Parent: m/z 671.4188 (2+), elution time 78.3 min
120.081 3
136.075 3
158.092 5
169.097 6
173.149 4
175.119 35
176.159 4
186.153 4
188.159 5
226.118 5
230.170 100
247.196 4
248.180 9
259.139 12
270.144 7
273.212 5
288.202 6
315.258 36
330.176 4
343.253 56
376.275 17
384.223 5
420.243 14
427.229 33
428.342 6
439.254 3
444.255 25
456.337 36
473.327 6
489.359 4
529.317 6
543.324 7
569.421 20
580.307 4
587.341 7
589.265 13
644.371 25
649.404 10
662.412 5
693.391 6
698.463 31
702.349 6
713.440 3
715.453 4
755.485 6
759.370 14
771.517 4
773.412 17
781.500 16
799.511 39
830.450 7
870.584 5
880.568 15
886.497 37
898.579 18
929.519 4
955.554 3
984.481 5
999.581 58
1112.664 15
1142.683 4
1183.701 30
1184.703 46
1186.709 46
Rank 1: [TMT6plex]-IILETVPATR (99%)
Modified residues: a TMT 6/10/11-plex tag on the N-terminus | Molecular formula: C58[13C]4H109N14[15N]O17 | Explained intensity: 66% | Bond coverage: 7 of 9 | From protein: Short stop, isoform H (shot, A1Z9J3) | Order taken from the database: P7-T9
Assignments:
mz,ion
175.119,y1 +R
444.255,y4 +PAT
543.324,y5 +V
644.371,y6 +T
773.412,y7 +E
886.497,y8 +L
999.581,y9 +I
343.253,b1 +[TMT6plex]-I
456.337,b2 +I
569.421,b3 +L
698.463,b4 +E
799.511,b5 +T
898.579,b6 +V
158.092,y1-NH3
259.139,y2-NH3
330.176,y3-NH3
427.229,y4-NH3
781.500,b5-H2O
880.568,b6-H2O
315.258,a1
428.342,a2
771.517,a5
870.584,a6
662.412,precursor-H2O^2
169.097,int PA
270.144,int PAT
230.170,intact tag
Probable second peptide in the scan: [TMT6plex]-EDDIGPQVVHIYEIR, 3+, precursor 671.36. Ions: y2 288.202, y4 580.307, b3 589.265, y5 693.391, b4 702.349, b5 759.370, y6 830.450, y7 929.519, b7 984.481

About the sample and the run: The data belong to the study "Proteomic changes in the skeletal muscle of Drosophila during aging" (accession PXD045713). The sample was sourced from Drosophila melanogaster. Proteins were proteolysed with trypsin. Fragment spectra were generated by HCD and measured on Orbitrap Fusion.